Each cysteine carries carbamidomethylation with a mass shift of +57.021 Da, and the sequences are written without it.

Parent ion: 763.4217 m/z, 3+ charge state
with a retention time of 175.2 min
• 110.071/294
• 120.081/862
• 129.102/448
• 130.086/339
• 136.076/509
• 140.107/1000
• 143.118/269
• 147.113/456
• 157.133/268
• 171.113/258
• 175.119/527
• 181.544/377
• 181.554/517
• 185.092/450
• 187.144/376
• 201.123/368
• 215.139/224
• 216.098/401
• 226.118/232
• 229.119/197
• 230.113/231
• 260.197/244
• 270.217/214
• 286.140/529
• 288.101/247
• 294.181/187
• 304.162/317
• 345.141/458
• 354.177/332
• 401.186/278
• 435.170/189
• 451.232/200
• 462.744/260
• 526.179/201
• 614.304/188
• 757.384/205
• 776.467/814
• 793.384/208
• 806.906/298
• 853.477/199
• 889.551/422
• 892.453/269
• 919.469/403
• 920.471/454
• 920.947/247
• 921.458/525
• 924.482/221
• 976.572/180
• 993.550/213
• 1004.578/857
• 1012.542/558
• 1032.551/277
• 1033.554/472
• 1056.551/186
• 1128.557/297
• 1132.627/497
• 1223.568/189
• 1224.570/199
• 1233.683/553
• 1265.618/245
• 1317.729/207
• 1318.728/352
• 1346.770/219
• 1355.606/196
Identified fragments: 147.113 (y1 +K), 260.197 (y2 +L), 187.144 (y3^2 +L), 776.467 (y6 +FQQ), 889.551 (y7 +I), 1004.578 (y8 +D), 1132.627 (y9 +Q), 1233.683 (y10 +T), 1346.770 (y11 +I), 129.102 (y1-18), 130.086 (y1-17), 185.092 (b2-18), 286.140 (b3-18), 924.482 (b8-18), 462.744 (b8-18^2), 345.141 (internal-TQD), 354.177 (internal-PQQ), 120.081 (imm(F))
Peptide matches:
1. TTTPQQTK[+56.0262]ITQDIFQQLLK - 0.85
Modified residues: propionylation on K8; Molecular formula: C102H170N26O33; Mass error: +0.4 ppm; Cleavages seen: 9 of 18; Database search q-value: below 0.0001; Protein match: Methionine--tRNA ligase, cytoplasmic (MARS1, P56192); Location: 357-375; Protein's organism: Homo sapiens; Observed mass: 2287.243 Da; Order not fixed by the main ion series: T1-K8, F14-Q16

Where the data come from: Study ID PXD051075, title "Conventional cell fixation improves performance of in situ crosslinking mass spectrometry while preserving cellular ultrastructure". The study's record names Escherichia coli and Homo sapiens. The sample: strain: A549; material: cells; treatment: no fixation; dose: 1 mM labeling reagent; time: 30 min labeling; medium: Ham's F-12K with 10% FBS. The proteins underwent trypsin digestion. These are HCD spectra acquired on Orbitrap Eclipse.